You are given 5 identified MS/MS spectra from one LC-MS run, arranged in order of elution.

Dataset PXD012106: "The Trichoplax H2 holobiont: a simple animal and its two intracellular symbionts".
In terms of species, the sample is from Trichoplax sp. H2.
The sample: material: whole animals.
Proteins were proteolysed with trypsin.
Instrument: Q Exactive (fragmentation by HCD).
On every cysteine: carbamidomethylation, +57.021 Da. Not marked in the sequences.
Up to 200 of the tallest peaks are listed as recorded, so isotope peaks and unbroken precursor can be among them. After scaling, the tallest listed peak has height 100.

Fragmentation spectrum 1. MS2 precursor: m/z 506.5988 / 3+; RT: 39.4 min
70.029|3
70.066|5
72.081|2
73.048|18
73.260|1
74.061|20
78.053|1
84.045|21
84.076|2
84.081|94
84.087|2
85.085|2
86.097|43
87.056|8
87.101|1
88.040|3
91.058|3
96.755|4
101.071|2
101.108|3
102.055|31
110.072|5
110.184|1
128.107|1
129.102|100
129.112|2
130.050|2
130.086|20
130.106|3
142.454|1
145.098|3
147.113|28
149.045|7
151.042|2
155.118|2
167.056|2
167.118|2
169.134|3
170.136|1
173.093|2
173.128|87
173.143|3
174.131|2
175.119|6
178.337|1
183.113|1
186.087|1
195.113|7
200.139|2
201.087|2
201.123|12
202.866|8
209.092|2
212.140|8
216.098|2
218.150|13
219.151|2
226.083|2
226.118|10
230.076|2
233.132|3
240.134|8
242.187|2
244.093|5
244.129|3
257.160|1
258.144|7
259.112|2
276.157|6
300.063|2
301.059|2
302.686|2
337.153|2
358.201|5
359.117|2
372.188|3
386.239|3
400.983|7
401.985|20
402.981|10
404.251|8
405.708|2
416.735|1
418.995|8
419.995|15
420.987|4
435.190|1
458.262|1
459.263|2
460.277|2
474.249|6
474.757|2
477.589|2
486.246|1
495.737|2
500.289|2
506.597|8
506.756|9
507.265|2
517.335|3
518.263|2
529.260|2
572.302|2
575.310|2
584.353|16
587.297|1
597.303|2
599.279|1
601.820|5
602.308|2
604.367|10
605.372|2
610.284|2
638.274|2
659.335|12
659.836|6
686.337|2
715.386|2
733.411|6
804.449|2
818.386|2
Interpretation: SLDKQKDQDEIAK
Match probability: 0.99
Not ruled out: none
Precursor error: +0.8 ppm | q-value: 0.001
Ions assigned:
  74.061 y1(2+)
  84.045 imm. E-18
  84.081 imm. K-17
  85.085 imm. K-17 M+1
  86.097 imm. L/I
  87.101 imm. L/I M+1
  88.040 imm. D
  101.071 imm. Q
  101.108 imm. K
  102.055 imm. E
  129.102 y1-18
  130.086 y1-17
  147.113 y1
  173.128 a2
  174.131 a2 M+1
  183.113 b2-18
  200.139 y2-18
  201.123 b2
  218.150 y2
  359.117 internal DQD
  372.188 internal DKQ
  460.277 y4
  477.589 y12(3+)
  506.597 parent(3+)
  529.260 y9-17(2+)
  572.302 b5
  575.310 y5
  601.820 y10(2+)
  659.335 y11(2+)
  659.836 y11(2+) M+1
  686.337 b12(2+)
  818.386 y7

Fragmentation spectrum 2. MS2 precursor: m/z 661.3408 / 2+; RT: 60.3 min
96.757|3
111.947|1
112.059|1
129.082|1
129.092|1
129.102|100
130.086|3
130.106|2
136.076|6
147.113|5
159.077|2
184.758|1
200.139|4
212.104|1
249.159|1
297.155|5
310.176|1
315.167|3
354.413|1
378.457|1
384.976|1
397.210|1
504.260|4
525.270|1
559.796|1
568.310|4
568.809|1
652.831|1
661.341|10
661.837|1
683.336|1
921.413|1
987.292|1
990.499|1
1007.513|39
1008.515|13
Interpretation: DAKPNLSAQSYK
Match probability: 0.99
Not ruled out: none
Precursor error: -0.3 ppm | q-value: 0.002
Ions assigned:
  129.102 y1-18
  130.086 y1-17
  130.106 y1-18 M+1
  136.076 imm. Y
  147.113 y1
  159.077 a2
  297.155 b3-18
  310.176 y2
  315.167 b3
  397.210 y3
  504.260 y9(2+)
  525.270 y4
  559.796 y10-17(2+)
  568.310 y10(2+)
  568.809 y10(2+) M+1
  652.831 parent-17(2+)
  661.341 parent(2+)
  661.837 parent(2+) M+1
  683.336 y6
  990.499 y9-17
  1007.513 y9
  1008.515 y9 M+1

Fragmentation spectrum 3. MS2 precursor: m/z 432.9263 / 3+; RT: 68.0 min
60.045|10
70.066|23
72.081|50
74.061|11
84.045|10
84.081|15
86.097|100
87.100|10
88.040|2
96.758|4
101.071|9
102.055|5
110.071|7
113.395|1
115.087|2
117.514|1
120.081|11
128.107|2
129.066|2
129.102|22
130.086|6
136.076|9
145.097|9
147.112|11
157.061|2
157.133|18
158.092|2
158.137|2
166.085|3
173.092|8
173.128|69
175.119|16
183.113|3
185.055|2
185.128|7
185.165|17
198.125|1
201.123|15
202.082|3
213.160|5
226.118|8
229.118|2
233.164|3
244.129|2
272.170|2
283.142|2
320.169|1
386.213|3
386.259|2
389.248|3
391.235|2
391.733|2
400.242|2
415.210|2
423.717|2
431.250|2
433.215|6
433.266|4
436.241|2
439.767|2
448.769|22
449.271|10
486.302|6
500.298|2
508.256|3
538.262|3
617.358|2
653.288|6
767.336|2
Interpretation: TVTVPQGKPITR
Match probability: 0.98
Not ruled out: none
Precursor error: +0.7 ppm | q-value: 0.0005
Ions assigned:
  70.066 imm. P
  72.081 imm. V
  74.061 a1
  84.045 imm. Q-17
  84.081 imm. K-17
  86.097 imm. L/I
  87.100 imm. L/I M+1
  101.071 imm. Q
  158.092 y1-17
  173.128 a2
  175.119 y1
  183.113 b2-18
  198.125 internal PQ-28
  201.123 b2
  226.118 internal PQ
  389.248 y3
  391.235 y7-18(2+)
  391.733 y7-17(2+)
  400.242 y7(2+)
  439.767 y8-18(2+)
  448.769 y8(2+)
  449.271 y8(2+) M+1
  486.302 y4

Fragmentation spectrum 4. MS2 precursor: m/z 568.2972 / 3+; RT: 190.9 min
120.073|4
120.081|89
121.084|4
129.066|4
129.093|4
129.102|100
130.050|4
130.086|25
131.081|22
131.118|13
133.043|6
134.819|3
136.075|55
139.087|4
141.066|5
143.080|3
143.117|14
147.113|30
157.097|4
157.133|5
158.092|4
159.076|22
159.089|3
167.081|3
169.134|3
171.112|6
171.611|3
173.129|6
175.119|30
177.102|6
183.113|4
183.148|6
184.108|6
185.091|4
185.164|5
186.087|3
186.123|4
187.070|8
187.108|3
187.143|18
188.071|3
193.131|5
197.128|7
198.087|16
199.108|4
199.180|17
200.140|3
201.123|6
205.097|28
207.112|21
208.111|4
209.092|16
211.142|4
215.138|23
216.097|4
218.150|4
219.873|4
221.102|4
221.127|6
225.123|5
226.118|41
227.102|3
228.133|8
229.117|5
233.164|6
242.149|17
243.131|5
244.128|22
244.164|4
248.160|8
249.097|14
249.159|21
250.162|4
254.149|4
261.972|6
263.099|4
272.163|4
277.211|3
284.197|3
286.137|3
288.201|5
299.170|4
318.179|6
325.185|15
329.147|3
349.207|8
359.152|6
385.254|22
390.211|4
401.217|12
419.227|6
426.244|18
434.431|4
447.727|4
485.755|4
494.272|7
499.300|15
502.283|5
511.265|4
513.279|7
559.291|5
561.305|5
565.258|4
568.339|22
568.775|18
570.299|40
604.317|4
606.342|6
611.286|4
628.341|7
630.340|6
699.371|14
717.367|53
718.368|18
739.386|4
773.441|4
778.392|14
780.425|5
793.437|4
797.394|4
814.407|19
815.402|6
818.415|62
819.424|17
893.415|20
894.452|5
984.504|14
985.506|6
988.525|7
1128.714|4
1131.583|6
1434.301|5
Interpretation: ASGLDKFGIDAENPIR
Match probability: 0.99
Not ruled out: none
Precursor error: +0.7 ppm | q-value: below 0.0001
Ions assigned:
  120.081 imm. F
  121.084 imm. F M+1
  131.081 a2
  141.066 b2-18
  158.092 y1-17
  159.076 b2
  175.119 y1
  193.131 y3(2+)
  198.087 b3-18
  216.097 b3
  286.137 internal GLD
  288.201 y2
  318.179 internal FGI
  325.185 internal NPI
  385.254 y3
  499.300 y4
  628.341 y5
  630.340 y11(2+)
  699.371 y6
  814.407 y7
  984.504 y9
  985.506 y9 M+1
  1131.583 y10

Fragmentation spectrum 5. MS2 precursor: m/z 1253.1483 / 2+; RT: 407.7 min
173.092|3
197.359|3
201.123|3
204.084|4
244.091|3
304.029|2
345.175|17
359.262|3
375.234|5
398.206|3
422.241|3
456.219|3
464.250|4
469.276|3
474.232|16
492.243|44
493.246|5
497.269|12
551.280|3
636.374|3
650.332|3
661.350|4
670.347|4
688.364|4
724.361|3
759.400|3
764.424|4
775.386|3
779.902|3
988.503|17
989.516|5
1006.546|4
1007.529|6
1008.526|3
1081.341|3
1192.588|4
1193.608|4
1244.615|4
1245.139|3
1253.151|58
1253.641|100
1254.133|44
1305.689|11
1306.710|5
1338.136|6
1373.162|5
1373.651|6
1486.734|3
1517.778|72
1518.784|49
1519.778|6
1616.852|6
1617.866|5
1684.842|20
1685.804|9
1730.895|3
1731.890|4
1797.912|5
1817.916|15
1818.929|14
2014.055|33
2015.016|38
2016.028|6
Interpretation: TDKFPVSNVPDLGEIEFIELSR
Match probability: 0.90
Not ruled out: none
Precursor error: +0.9 ppm | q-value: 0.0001
Ions assigned:
  201.123 internal LS
  345.175 b3
  375.234 y3
  464.250 a4
  474.232 b4-18
  492.243 b4
  493.246 b4 M+1
  497.269 internal PVSNV
  670.347 b6-18
  688.364 b6
  759.400 y13(2+)
  764.424 y6
  775.386 b7
  988.503 b9
  1006.546 y8
  1007.529 y18(2+)
  1193.608 y21-18(2+)
  1244.615 parent-17(2+)
  1305.689 y11
  1517.778 y13
  1518.784 y13 M+1
  1519.778 y13 M+2
  1616.852 y14
  1617.866 y14 M+1
  1730.895 y15
  1731.890 y15 M+1
  1817.916 y16
  1818.929 y16 M+1
  2014.055 y18